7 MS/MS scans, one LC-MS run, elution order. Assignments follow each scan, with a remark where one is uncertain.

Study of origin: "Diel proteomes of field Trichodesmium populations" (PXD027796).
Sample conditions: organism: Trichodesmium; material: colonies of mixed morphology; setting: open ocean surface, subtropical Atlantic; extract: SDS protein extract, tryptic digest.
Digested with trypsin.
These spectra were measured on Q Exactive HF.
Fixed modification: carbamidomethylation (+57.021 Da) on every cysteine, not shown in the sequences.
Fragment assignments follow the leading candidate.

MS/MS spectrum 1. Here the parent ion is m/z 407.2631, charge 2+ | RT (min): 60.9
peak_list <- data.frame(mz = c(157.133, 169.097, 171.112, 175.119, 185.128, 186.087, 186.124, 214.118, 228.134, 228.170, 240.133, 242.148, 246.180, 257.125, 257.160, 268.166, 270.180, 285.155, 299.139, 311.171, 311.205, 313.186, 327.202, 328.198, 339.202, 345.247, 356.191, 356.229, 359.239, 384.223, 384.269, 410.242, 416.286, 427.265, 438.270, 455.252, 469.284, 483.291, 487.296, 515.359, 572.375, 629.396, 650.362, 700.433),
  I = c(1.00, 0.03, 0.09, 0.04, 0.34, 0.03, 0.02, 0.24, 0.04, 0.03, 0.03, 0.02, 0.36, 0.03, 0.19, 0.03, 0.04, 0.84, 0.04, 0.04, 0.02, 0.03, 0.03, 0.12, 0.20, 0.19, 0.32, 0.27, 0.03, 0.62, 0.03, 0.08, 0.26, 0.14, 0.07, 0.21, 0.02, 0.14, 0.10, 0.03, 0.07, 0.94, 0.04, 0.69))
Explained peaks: a2 = 157.133, VA internal = 171.112, b2 = 185.128, AGG internal = 186.087, GGV internal = 214.118, GVA internal = 228.134, y2-H2O = 228.170, b3 = 242.148, y2 = 246.180, VAV internal = 270.180, AGGV internal = 285.155, GVAV internal = 327.202, y3 = 345.247, y4 = 416.286, y5 = 515.359, y6 = 572.375, y7 = 629.396, y8 = 700.433
Best candidate: LAGGVAVVK (0.98)
Modified residues: none | Theoretical neutral mass: 812.5120 Da | Measured neutral mass: 812.512 Da | Residues whose order the peaks leave open: V8-K9

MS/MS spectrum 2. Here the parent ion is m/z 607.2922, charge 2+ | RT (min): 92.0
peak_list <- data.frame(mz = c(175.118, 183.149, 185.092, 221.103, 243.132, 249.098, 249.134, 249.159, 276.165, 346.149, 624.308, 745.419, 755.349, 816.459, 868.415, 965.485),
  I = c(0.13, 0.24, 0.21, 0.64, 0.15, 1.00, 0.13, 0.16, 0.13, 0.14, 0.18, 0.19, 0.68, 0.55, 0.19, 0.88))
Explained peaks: y1 = 175.118, a2 = 221.103, b2 = 249.098, b3 = 346.149, y5 = 624.308, y6 = 755.349, y8 = 965.485
Best candidate: [Gln->pyro-Glu]-QHPIMFQSSR (0.90)
Modified residues: cyclisation to pyroglutamate on the N-terminus | Theoretical neutral mass: 1212.5710 Da | Measured neutral mass: 1212.570 Da | Residues whose order the peaks leave open: Q1-H2, F6-S9

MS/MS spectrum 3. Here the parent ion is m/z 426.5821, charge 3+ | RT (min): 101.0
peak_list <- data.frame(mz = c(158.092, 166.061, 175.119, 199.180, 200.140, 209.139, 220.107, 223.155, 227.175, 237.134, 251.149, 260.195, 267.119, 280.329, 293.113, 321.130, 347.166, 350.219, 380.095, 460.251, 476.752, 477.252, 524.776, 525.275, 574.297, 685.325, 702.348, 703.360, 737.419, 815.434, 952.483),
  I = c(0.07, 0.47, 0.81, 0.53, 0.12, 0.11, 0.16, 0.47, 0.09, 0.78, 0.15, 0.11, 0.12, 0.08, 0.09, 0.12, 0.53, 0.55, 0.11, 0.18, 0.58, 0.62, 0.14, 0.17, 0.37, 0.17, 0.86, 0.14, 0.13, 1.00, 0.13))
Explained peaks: no assignments
Best candidate: unidentified
Measured neutral mass: 1276.724 Da

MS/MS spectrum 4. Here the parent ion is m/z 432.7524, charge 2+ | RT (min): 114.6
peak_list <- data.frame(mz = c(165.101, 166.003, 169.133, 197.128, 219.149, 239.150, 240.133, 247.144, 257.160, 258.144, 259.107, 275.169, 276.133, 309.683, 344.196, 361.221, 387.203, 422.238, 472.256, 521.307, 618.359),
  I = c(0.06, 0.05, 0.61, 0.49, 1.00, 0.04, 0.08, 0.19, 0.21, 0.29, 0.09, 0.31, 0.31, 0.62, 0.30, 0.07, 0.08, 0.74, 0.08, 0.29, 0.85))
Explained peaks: PV-CO internal = 169.133, PV internal = 197.128, a2 = 219.149, b2 = 247.144, y2-H2O = 257.160, y2-NH3 = 258.144, y2 = 275.169, FQ internal = 276.133, y5++ = 309.683, b3 = 344.196, y3 = 422.238, PVFQ internal = 472.256, y4 = 521.307, y5 = 618.359
Best candidate: VFPVFQK (0.65)
Measured neutral mass: 863.490 Da

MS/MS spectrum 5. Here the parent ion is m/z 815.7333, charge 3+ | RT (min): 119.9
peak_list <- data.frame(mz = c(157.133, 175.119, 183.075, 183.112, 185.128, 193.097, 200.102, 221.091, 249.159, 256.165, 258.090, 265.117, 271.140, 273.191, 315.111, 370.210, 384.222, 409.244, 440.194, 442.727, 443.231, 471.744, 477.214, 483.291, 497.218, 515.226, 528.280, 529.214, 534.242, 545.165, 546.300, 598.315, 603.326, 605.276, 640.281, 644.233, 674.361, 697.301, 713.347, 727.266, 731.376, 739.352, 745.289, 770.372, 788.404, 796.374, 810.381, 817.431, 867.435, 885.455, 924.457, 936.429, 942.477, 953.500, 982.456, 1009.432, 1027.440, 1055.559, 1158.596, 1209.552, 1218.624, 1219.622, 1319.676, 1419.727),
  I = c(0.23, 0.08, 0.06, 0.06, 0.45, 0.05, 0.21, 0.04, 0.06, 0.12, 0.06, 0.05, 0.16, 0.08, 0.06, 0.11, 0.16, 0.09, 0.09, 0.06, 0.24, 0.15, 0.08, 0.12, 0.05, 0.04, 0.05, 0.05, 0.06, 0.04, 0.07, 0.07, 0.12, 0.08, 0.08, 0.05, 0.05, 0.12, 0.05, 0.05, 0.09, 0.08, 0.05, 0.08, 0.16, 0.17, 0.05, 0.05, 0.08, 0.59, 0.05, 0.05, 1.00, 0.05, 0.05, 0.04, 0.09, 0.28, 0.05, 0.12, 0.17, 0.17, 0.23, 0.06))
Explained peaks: a2 = 157.133, b2 = 185.128, AQ internal = 200.102, b3 = 256.165, PC internal = 258.090, TY internal = 265.117, AAQ internal = 271.140, GPC internal = 315.111, AAQV internal = 370.210, b4 = 384.222, y3 = 409.244, y9++ = 443.231, y10++ = 471.744, b5 = 483.291, y11++ = 528.280, y4 = 546.300, b6 = 598.315, y5 = 603.326, y6 = 674.361, b7 = 713.347, y7 = 731.376, b8 = 770.372, y8 = 788.404, b9 = 867.435, y9 = 885.455, y10 = 942.477, b10-H2O = 1009.432, b10 = 1027.440, y11 = 1055.559, b12-H2O = 1209.552, y12 = 1218.624, y12 isotope = 1219.622, y13 = 1319.676
Best candidate: IAAQVDDGPCVTYIGPGGAGHYVK (0.99)
Modified residues: only the fixed ones | Theoretical neutral mass: 2444.1794 Da | Measured neutral mass: 2444.178 Da | Residues whose order the peaks leave open: I1-A2, Y22-K24

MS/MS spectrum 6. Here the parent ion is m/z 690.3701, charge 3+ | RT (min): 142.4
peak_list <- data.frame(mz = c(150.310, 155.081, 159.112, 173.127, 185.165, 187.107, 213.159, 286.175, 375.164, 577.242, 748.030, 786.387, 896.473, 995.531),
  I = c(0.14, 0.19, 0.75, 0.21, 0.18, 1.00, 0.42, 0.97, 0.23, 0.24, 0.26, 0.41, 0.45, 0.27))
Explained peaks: PG internal = 155.081, a2 = 159.112, VI-CO internal = 185.165, b2 = 187.107, VI internal = 213.159, b3 = 286.175, PGYG internal = 375.164, PGYGMA internal = 577.242, y15++ = 786.387, y8 = 896.473, y9 = 995.531
Best candidate: SVVIVPGYGMAVAQAQHSVR (0.90)
Modified residues: none | Theoretical neutral mass: 2068.0888 Da | Measured neutral mass: 2068.088 Da | Residues whose order the peaks leave open: S1-V2, I4-V5, P6-A11, A13-R20

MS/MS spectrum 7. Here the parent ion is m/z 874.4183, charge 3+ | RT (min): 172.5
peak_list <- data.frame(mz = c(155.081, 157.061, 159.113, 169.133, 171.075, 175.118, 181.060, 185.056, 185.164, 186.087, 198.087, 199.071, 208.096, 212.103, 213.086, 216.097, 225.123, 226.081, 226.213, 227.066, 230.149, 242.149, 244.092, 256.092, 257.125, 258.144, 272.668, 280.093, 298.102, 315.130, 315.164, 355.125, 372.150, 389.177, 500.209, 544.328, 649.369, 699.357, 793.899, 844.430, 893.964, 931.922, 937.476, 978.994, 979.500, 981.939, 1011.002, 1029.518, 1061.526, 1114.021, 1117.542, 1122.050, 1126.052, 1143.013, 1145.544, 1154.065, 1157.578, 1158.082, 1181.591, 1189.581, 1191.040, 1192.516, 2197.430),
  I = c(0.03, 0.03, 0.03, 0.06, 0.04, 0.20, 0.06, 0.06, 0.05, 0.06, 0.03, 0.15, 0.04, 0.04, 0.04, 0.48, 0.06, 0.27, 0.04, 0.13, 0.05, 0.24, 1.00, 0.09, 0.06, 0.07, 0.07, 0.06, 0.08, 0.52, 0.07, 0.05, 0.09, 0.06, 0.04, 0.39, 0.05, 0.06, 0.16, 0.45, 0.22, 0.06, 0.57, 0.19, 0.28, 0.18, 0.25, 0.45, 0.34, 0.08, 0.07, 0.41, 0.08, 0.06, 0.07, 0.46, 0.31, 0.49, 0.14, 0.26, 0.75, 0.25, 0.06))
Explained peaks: no assignments
Best candidate: unassigned
Measured neutral mass: 2620.233 Da